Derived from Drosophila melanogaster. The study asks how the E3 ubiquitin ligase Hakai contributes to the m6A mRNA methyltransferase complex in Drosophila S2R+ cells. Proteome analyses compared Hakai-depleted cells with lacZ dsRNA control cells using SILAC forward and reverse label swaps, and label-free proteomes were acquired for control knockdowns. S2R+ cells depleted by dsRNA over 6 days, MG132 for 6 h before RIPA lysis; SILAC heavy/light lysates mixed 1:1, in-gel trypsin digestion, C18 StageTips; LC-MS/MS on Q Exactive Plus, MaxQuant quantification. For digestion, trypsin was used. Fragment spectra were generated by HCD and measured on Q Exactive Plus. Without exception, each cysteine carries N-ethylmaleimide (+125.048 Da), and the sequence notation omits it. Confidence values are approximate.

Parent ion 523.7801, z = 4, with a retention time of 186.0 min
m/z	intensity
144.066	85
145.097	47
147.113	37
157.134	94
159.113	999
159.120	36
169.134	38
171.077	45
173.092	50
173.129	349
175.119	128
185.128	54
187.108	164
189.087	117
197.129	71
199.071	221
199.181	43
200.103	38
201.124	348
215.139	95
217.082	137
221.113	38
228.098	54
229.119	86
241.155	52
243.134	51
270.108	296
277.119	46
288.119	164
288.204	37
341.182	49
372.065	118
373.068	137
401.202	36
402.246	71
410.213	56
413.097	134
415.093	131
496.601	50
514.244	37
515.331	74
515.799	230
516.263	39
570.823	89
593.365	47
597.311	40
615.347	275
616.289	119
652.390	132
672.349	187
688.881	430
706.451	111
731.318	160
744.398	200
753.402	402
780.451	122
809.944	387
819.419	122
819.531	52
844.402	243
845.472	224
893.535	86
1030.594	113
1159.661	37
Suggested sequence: SVDTALEFAQHLQHLNLR (0.99)
PTMs: none
Elemental formula: C92H146N28O28
Calculated mass: 2091.0861 Da
Precursor mass error: +2.5 ppm
Intensity explained: 63%
Cleavages seen: 14 of 17
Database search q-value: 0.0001
Source protein: Uncharacterized protein, isoform C (mdcds_8484, M9PCP3)
Position in protein: 180-197
Organism: Drosophila melanogaster
Measured neutral mass: 2091.091 Da
What each peak is:
144.066	85	none
145.097	47	int TA-28
147.113	37	none
157.134	94	int AL-28
159.113	999	a(2)
159.120	36	none
169.134	38	none
171.077	45	none
173.092	50	int TA
173.129	349	none
175.119	128	y(1)
185.128	54	int AL
187.108	164	b(2)
189.087	117	int DT-28
197.129	71	none
199.071	221	int DT-18
199.181	43	none
200.103	38	int AQ
201.124	348	none
215.139	95	int LE-28
217.082	137	int DT
221.113	38	none
228.098	54	none
229.119	86	none
241.155	52	none
243.134	51	int LE
270.108	296	int DTA-18
277.119	46	int EF
288.119	164	int DTA
288.204	37	y(2)
341.182	49	none
372.065	118	none
373.068	137	none
401.202	36	int DTAL
402.246	71	y(3)
410.213	56	none
413.097	134	none
415.093	131	none
496.601	50	none
514.244	37	none
515.331	74	y(4)
515.799	230	y(8)^2
516.263	39	none
570.823	89	none
593.365	47	none
597.311	40	none
615.347	275	y(10)^2
616.289	119	none
652.390	132	y(5)
672.349	187	none
688.881	430	y(11)^2
706.451	111	none
731.318	160	none
744.398	200	y(12)-18^2
753.402	402	y(12)^2
780.451	122	y(6)
809.944	387	y(13)^2
819.419	122	none
819.531	52	none
844.402	243	none
845.472	224	y(14)^2
893.535	86	y(7)
1030.594	113	y(8)
1159.661	37	none